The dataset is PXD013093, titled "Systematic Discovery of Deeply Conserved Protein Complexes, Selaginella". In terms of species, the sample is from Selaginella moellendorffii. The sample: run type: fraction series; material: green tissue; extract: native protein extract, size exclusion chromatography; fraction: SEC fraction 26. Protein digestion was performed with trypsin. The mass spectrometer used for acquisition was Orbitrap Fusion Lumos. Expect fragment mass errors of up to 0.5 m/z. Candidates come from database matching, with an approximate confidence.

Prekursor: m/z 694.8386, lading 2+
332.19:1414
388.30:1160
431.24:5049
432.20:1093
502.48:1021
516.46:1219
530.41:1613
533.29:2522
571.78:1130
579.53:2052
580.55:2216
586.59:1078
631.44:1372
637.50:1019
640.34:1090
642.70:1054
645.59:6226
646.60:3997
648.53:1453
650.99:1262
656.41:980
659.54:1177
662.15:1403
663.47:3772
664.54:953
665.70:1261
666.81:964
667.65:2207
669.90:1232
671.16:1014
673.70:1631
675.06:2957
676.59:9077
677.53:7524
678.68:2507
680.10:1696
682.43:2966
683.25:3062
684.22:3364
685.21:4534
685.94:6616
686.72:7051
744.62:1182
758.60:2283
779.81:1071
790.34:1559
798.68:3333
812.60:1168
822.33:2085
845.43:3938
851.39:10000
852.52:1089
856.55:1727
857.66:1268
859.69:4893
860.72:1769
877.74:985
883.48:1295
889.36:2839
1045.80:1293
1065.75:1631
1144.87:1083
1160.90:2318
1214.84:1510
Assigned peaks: 388.30: y4, 516.46: y5, 645.59: y6, 758.60: y7, 859.69: y8, 1045.80: y10, 1160.90: y11, 530.41: b5, 631.44: b6, 744.62: b7, 1214.84: b12, 502.48: a5, 685.94: parent-H2O^2, 860.72: y8 isotope
Interpretation: VEDGETIEQAAAR [0.99]
PTMs: none
Formula: C56H93N17O24
Theoretical neutral mass: 1387.6579 Da
Precursor mass error: +3.4 ppm
Bond coverage: 8 of 12
Precursor neutral mass: 1387.663 Da
Order taken from the database: V1-E2, G4-E5